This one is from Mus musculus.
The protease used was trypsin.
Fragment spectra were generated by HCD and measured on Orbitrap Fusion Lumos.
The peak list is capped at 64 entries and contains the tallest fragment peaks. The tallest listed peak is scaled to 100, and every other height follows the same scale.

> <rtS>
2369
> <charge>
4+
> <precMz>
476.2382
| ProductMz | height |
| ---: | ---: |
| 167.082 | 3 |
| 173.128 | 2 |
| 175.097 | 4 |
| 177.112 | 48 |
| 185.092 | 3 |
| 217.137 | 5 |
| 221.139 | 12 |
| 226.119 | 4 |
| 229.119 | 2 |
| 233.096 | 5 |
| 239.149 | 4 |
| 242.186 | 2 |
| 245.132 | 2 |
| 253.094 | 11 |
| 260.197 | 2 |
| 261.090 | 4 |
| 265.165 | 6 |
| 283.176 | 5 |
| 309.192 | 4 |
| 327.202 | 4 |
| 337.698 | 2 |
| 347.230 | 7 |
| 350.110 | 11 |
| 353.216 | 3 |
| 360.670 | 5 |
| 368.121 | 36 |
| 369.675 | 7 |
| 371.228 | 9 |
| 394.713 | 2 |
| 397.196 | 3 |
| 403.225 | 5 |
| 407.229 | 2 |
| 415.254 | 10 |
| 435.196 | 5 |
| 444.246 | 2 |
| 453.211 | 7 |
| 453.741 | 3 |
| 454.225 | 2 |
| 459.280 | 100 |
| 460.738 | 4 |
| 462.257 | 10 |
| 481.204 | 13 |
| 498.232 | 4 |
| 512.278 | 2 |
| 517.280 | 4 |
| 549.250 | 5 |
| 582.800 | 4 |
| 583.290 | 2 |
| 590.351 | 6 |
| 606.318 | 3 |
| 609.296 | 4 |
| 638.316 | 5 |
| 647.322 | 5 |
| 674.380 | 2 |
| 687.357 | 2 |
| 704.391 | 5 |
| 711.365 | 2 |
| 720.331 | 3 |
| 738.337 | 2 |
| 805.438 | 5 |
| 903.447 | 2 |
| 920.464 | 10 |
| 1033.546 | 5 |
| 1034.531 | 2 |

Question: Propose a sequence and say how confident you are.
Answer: HDDLKEMLDTNKDSLK
Match probability: 0.99

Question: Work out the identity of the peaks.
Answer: y2 260.197; y3 347.230; y4 462.257; y5 590.351; y6 704.391; y7 805.438; y7 2+ 403.225; y8 920.464; y8 2+ 460.738; y9 1033.546; y9 2+ 517.280; y10 2+ 582.800; y11 2+ 647.322; y12 2+ 711.365; y13 3+ 512.278; b2 253.094; b3 368.121; b4 481.204; b5 609.296; b6 738.337; b6 2+ 369.675; b7 2+ 435.196; b9 2+ 549.250; y2-H2O 242.186; y4-H2O 444.246; y7-NH3 2+ 394.713; y8-NH3 903.447; y11-H2O 2+ 638.316; b3-H2O 350.110; b6-H2O 720.331; b6-H2O 2+ 360.670; a4 453.211; internal-ML-CO 217.137; internal-DL 229.119; internal-EM-CO 233.096; internal-ML 245.132; internal-EM 261.090; internal-LKE-H2O 353.216; internal-LKE 371.228

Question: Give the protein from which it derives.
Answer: AP-3 complex subunit beta-2 (Ap3b2, Q9JME5), residues 39 to 54.

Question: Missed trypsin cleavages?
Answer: 2 altogether: after K5 and K12.